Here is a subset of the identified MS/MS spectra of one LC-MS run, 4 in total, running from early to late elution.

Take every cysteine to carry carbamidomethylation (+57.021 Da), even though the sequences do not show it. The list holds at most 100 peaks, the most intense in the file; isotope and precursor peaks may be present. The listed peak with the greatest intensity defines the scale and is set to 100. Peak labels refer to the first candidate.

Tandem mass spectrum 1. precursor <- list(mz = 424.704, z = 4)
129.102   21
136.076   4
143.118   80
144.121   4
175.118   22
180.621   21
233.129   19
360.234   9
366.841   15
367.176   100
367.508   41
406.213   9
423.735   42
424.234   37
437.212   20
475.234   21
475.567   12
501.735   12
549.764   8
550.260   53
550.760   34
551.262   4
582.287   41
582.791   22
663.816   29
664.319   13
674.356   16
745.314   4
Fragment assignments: 175.118 (y1 +R), 360.234 (y3 +GK), 180.621 (y3^2+), 674.356 (y7), 406.213 (y8^2+ +H), 582.287 (y12^2+), 663.816 (y13^2+ +Y), 475.234 (y14^3+ +P), 136.076 (Y immonium), 475.567 (y14^3+ iso1), 582.791 (y12^2+ iso1), 664.319 (y13^2+ iso1)
Top candidate: GGGTPYGASHHAGADGKR [90%]
Mods: none
Chemical formula: C70H106N26O24
Bonds covered: 7 of 17
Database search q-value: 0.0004
Protein: NAD(P)H dehydrogenase (Quinone) (PP_1644, Q88MC9)
Position in protein: 155-172
Measured neutral mass: 1694.787 Da

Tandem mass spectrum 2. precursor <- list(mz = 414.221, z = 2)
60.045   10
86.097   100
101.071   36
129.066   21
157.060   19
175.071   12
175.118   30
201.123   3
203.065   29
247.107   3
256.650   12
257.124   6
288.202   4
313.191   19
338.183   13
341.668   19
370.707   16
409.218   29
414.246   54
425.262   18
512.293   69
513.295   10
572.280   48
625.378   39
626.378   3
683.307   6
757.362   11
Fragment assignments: 175.118 (y1 +R), 288.202 (y2 +I), 425.262 (y3 +H), 512.293 (y4 +S), 256.650 (y4^2+), 625.378 (y5 +L), 313.191 (y5^2+), 370.707 (y6^2+ +D), 203.065 (b2 +SD), 60.045 (a1), 175.071 (a2), 201.123 (LS internal), 86.097 (L/I immonium), 513.295 (y4 iso1), 626.378 (y5 iso1)
Top candidate: SDLSHIR [99%]
Mods: none
Chemical formula: C34H58N12O12
Bonds covered: 6 of 6
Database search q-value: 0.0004
Protein: Elongation factor 4 (lepA, Q88MY7)
Position in protein: 2-8
Measured neutral mass: 826.427 Da
Likely also present: AGQYAYR/2 at m/z 414.70, with 129.066 (b2), 257.124 (b3), 338.183 (y2), 409.218 (y3), 572.280 (y4), 757.362 (y6)

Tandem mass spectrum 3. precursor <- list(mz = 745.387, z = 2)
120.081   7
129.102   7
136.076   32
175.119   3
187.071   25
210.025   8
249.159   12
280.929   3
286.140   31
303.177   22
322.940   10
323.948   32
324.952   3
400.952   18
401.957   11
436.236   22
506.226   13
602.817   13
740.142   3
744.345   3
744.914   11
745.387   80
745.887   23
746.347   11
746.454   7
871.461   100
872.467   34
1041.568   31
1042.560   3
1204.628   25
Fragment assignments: 871.461 (y7), 436.236 (y7^2+), 1041.568 (y9 +GL), 1204.628 (y10 +Y), 602.817 (y10^2+), 187.071 (b2 +DA), 286.140 (b3 +V), 506.226 (b5 +YG), 129.102 (y1-H2O), 745.387 (prec^2+), 136.076 (Y immonium), 745.887 (prec^2+ iso1), 872.467 (y7 iso1)
Top candidate: DAVYGLPEVNREK [90%]
Mods: none
Chemical formula: C65H104N18O22
Bonds covered: 5 of 12
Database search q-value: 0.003
Protein: N-acetyl-gamma-glutamyl-phosphate reductase 1 (argC1, Q88QQ6)
Position in protein: 126-138
Measured neutral mass: 1488.759 Da

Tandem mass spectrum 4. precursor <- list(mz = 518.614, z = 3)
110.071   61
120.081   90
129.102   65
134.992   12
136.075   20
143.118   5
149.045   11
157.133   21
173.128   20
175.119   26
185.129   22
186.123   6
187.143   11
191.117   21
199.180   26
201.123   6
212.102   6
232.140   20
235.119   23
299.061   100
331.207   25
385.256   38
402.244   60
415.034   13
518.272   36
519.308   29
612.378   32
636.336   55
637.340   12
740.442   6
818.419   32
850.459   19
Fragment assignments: 175.119 (y1 +R), 385.256 (y3 +PI), 612.378 (y5 +NI), 740.442 (y6 +Q), 201.123 (b2 +LS), 173.128 (a2)
Top candidate: LSSSDPNLQNIPIR [90%]
Mods: none
Chemical formula: C66H112N20O23
Bonds covered: 5 of 13
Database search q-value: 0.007
Protein: DNA polymerase I (polA, Q88RK6)
Position in protein: 656-669
Measured neutral mass: 1552.820 Da

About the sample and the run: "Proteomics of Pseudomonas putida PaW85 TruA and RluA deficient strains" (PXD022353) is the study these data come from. Taxon: Pseudomonas putida KT2440. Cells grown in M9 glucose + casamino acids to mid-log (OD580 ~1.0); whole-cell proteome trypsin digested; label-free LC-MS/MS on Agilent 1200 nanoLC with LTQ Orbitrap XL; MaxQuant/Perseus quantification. Experimental condition: strain: PaW85 (KT2440 isogenic); material: whole cells; genotype: wild type; medium: M9 glucose + casamino acids; time: mid-log phase. Digestion of the proteins employed trypsin. The mass spectrometer was LTQ Orbitrap XL.